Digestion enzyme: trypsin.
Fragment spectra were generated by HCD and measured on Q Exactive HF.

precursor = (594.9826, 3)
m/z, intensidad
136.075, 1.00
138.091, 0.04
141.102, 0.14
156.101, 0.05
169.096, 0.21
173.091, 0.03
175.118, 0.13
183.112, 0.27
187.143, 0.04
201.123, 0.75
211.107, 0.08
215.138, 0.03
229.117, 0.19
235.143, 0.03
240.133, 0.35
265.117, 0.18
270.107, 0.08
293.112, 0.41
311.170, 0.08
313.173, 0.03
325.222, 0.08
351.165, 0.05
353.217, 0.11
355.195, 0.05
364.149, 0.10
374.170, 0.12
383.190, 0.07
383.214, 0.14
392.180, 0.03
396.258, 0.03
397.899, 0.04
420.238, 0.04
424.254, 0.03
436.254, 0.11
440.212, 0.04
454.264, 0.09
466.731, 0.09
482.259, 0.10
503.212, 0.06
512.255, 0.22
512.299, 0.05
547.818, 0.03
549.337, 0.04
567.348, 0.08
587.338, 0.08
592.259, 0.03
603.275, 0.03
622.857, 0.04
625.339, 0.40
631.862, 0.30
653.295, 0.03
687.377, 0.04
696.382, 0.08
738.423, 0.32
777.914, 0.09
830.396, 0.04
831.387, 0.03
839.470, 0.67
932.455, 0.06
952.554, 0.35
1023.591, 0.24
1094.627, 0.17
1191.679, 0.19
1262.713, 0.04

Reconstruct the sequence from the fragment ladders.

Converting the precursor at m/z 594.9826 (3+) to neutral mass gives 1781.926 Da.

y fragments, read from the C-terminus, starting with one water and one proton (19.018):
y1 175.118: +156.100 = R
y3 383.214: +208.096 = a gap, perhaps A + H
y4 512.255: +129.041 = E
y5 625.339: +113.084 = L/I
y6 738.423: +113.084 = L/I
y7 839.470: +101.047 = T
y8 952.554: +113.084 = L/I
y9 1023.591: +71.037 = A
y10 1094.627: +71.036 = A
y11 1191.679: +97.052 = P
y12 1262.713: +71.034 = A
Delta (MH+ - last y): 520.22 = a gap of unknown composition

We read the b series from the N-terminus, starting from a proton (1.007):
b2 229.117: +228.110 = a gap, perhaps D + L/I, or E + V, or M + P
b3 392.180: +163.063 = Y
b5 592.259: +200.079 = a gap, perhaps A + E
b(n) 831.387: +239.128 = a gap of unknown composition

Across the two ladders, b 392.180 to the complement of y 1262.713: 129.05 = E

So far the sequence reads <gap 228.110>YEAPAALTLLE<gap 208.096>R, with masses in place of the unread parts. Mass does not tell L from I, so L stands for either.

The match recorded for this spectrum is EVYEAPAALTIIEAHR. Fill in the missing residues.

- EV: calculated 228.111, observed 228.110
- AH: calculated 208.096, observed 208.096
The peptide's calculated mass is 1781.931 Da.

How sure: firm
Fragment ions: 136.075 is immonium Y, 141.102 is internal AP-28, 169.096 is internal AP, 175.118 is y1, 187.143 is internal LT-28, 201.123 is a2, 211.107 is b2-18, 215.138 is internal LT, 229.117 is b2, 240.133 is internal APA, 265.117 is internal YE-28, 293.112 is internal YE, 311.170 is internal APAA, 313.173 is y5^2+, 353.217 is internal PAAL, 364.149 is internal YEA, 374.170 is b3-18, 383.214 is y3, 392.180 is b3, 420.238 is y7^2+, 454.264 is internal PAALT, 503.212 is b4-18, 512.255 is y4, 512.299 is y9^2+, 547.818 is y10^2+, 567.348 is internal PAALTI, 587.338 is y11-18^2+, 592.259 is b5, 622.857 is y12-18^2+, 625.339 is y5, 631.862 is y12^2+, 687.377 is y13-18^2+, 696.382 is y13^2+, 738.423 is y6, 777.914 is y14^2+, 831.387 is b8, 839.470 is y7, 952.554 is y8, 1023.591 is y9, 1094.627 is y10, 1191.679 is y11, 1262.713 is y12